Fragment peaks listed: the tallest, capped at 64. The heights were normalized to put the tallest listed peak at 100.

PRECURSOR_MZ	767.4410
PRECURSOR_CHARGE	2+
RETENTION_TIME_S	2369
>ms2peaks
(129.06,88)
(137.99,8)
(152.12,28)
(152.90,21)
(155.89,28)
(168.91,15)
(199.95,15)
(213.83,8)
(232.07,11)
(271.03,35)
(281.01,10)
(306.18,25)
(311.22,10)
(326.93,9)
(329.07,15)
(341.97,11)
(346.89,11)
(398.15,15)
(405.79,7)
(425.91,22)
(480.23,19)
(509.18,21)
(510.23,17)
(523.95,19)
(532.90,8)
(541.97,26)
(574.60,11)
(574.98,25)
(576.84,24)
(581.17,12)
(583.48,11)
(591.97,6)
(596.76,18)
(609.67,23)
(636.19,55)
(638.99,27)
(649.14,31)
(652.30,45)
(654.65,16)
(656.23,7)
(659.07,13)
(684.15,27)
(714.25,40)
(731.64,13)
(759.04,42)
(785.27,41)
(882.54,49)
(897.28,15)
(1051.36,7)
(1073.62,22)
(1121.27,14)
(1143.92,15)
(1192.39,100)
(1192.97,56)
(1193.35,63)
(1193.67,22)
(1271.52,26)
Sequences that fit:
1. AAAKPAAAPAVAPASAAK 99%
Modified residues: none | Elemental formula: C68H116N20O20 | Calculated mass: 1532.8675 Da | Precursor error: -0.0 ppm | Intensity explained: 34% | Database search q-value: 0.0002 | Source protein: Histone (H16_A3178, Q0K6W8) | Measured neutral mass: 1532.867 Da | Stretches of unproven order: P5-A7, V11-A16, A17-K18
Ion assignments: y1-18 129.06, y2-18 199.95, b3 213.83, y3-18 271.03, b4 341.97, b7 581.17, y14(2+) 596.76, b8 652.30, b16(2+) 659.07, y8 714.25, y9 785.27, y10 882.54, y14 1192.39

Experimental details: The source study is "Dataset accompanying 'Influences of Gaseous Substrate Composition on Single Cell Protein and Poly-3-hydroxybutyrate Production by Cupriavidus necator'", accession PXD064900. The sample was taken from Cupriavidus necator H16. Cell lysis and trypsin digestion by pressure cycling; nanoLC 240 min on Ultimate 3000 with Orbitrap Fusion Lumos, data-dependent OT-IT acquisition; label-free quantification in Proteome Discoverer. The sample: strain: H16 (ATCC 17699); material: cell pellet; medium: defined minimal medium DSM 55 modified. Protease used: trypsin. Measured on Orbitrap Fusion Lumos. Fragment tolerance: 0.5 m/z.